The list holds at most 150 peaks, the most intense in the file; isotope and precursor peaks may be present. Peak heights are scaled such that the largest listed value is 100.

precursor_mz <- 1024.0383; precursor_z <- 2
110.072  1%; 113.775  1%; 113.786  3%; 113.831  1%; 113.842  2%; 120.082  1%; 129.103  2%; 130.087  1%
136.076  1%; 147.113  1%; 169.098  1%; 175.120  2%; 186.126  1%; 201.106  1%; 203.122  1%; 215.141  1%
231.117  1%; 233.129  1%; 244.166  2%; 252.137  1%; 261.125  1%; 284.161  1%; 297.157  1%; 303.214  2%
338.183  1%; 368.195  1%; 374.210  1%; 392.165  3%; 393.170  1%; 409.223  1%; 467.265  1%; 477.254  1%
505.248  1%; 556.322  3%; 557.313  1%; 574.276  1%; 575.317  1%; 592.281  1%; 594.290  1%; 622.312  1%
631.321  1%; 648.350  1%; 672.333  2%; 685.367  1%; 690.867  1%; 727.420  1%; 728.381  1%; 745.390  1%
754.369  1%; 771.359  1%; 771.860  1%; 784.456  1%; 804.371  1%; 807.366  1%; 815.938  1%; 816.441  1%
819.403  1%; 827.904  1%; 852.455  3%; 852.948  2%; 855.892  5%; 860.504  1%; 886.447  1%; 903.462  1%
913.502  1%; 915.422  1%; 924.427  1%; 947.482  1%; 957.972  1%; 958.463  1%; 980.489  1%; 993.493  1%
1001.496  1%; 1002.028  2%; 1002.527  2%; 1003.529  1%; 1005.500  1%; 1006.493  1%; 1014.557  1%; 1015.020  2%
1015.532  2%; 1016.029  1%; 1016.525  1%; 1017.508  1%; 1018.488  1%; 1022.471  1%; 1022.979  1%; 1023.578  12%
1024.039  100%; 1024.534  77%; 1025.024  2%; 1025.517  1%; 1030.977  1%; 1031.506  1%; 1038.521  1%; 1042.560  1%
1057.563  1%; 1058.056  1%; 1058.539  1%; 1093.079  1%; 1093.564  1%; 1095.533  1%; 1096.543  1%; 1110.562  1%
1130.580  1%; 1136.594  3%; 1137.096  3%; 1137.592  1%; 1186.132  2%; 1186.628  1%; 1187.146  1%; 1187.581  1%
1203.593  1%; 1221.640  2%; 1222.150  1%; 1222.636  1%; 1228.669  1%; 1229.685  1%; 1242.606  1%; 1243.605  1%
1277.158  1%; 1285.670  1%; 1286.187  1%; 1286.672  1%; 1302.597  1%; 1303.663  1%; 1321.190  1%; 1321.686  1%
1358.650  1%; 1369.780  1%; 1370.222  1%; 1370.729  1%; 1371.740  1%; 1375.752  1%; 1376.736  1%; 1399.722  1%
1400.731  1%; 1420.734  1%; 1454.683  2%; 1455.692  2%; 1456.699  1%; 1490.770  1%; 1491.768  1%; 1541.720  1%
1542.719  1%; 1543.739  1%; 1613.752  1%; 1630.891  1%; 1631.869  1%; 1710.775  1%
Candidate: TLEGRDFPAAEVIPFASAR (99%)
Mods: none
Monoisotopic mass: 2046.0534 Da
Bond coverage: 9 of 18
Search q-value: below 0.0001
Protein: Aspartate-semialdehyde dehydrogenase (asd, Q726Q8)
Location: 24-42
Taxon: Nitratidesulfovibrio vulgaris
Precursor neutral mass: 2046.062 Da
Residues the ladder does not order: T1-L2, G4-R5, P8-A10, V12-I13, P14-A18
Labelled peaks:
1024.039 precursor^2
1024.534 precursor^2 isotope
852.455 y16^2
1015.020 precursor-H2O^2
175.120 y1
852.948 y16^2 isotope
672.333 b6
1228.669 y12
1399.722 b13
1375.752 y13
648.350 y6
631.321 y6-NH3
594.290 b11^2
120.082 imm. F
1400.731 b13 isotope
557.313 b5
1490.770 y14
1187.581 b11
819.403 b7
860.504 y8
1058.539 b10
1371.740 a13
215.141 b2
1491.768 y14 isotope
1042.560 y10-H2O
Further peaks fit a co-eluting peptide: TVHPPLEEMDFVEDYAR [z=2] - b3 338.183, y3 409.223, b8 903.462, y14 1710.775

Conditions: Organisms in this study: Nitratidesulfovibrio vulgaris str. Hildenborough and Methanococcus maripaludis S2. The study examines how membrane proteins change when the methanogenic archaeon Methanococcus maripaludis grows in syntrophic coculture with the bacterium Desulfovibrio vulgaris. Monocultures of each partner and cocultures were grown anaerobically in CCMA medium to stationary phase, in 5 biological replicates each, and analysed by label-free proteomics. Sample details: material: whole cells; medium: CCMA medium, anaerobic, 37 °C; time: stationary phase. Enzyme: trypsin. Fragmentation by HCD; spectra measured on Orbitrap Exploris 480.